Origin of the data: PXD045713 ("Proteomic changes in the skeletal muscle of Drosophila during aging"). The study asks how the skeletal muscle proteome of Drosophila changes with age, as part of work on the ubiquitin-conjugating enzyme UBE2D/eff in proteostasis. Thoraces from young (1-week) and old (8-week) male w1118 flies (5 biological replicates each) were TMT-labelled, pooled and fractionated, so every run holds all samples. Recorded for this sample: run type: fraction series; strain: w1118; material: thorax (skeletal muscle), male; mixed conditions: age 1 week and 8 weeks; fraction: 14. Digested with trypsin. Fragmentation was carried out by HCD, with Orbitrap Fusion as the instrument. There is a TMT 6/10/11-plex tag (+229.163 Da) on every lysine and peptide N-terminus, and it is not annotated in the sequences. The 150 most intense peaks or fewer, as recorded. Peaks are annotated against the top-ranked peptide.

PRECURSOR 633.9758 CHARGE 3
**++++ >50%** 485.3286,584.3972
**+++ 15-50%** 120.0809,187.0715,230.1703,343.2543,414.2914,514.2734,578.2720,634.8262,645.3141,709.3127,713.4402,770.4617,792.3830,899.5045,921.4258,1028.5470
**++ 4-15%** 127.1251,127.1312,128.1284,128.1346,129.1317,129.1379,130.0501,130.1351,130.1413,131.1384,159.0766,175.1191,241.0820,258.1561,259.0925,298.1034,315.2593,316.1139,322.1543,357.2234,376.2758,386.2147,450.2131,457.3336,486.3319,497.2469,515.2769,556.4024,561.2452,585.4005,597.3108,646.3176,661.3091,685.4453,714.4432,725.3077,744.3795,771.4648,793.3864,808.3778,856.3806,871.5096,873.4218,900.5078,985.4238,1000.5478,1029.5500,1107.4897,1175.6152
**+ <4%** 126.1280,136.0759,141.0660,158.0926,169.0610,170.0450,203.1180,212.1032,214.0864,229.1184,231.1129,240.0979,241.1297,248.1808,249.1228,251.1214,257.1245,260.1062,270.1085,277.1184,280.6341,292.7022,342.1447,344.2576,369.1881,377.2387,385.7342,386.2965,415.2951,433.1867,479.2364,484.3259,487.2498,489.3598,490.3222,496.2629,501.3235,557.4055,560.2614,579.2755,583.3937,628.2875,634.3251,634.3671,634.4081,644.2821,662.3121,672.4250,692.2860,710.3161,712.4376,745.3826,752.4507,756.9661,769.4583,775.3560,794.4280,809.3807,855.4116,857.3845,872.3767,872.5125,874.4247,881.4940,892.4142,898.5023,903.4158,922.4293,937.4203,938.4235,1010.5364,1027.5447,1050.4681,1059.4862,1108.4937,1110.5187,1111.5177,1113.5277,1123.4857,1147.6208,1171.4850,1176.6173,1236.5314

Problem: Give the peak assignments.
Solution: 175.1191 [y1 +R], 322.1543 [y2 +M[Oxidation]], 450.2131 [y3 +Q], 578.2720 [y4 +Q], 725.3077 [y5 +M[Oxidation]], 872.3767 [y6 +F], 343.2543 [b1 +I], 414.2914 [b2 +A], 485.3286 [b3 +A], 584.3972 [b4 +V], 713.4402 [b5 +E], 770.4617 [b6 +G], 899.5045 [b7 +E], 1028.5470 [b8 +E], 1175.6152 [b9 +F], 158.0926 [y1-NH3], 258.1561 [y2-CH4SO], 386.2147 [y3-CH4SO], 433.1867 [y3-NH3], 514.2734 [y4-CH4SO], 560.2614 [y4-H2O], 561.2452 [y4-NH3], 661.3091 [y5-CH4SO], 808.3778 [y6-CH4SO], 937.4203 [y7-CH4SO], 1123.4857 [y9-CH4SO], 752.4507 [b6-H2O], 881.4940 [b7-H2O], 1010.5364 [b8-H2O], 315.2593 [a1], 386.2965 [a2], 457.3336 [a3], 556.4024 [a4], 685.4453 [a5], 871.5096 [a7], 1000.5478 [a8], 1147.6208 [a9], 159.0766 [internal EG-CO], 169.0610 [internal EG-H2O], 187.0715 [internal EG], 229.1184 [internal VE], 241.0820 [internal EE-H2O], 249.1228 [internal EF-CO], 257.1245 [internal QQ], 259.0925 [internal EE], 277.1184 [internal EF], 298.1034 [internal EGE-H2O], 316.1139 [internal EGE], 120.0809 [immonium F], 230.1703 [tag ion], 126.1280 [reporter ion], 127.1251 [reporter ion], 127.1312 [reporter ion], 128.1284 [reporter ion], 128.1346 [reporter ion], 129.1317 [reporter ion], 129.1379 [reporter ion], 130.1351 [reporter ion], 130.1413 [reporter ion], 131.1384 [reporter ion], 344.2576 [b1 M+1], 415.2951 [b2 M+1], 486.3319 [b3 M+1], 515.2769 [y4-CH4SO M+1], 557.4055 [a4 M+1], 579.2755 [y4 M+1], 585.4005 [b4 M+1], 662.3121 [y5-CH4SO M+1], 714.4432 [b5 M+1], 771.4648 [b6 M+1], 809.3807 [y6-CH4SO M+1], 872.5125 [a7 M+1], 900.5078 [b7 M+1], 938.4235 [y7-CH4SO M+1], 1029.5500 [b8 M+1], 1176.6173 [b9 M+1]

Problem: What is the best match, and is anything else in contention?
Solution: {"IAAVEGEEFM[Oxidation]QQM[Oxidation]R": 0.99}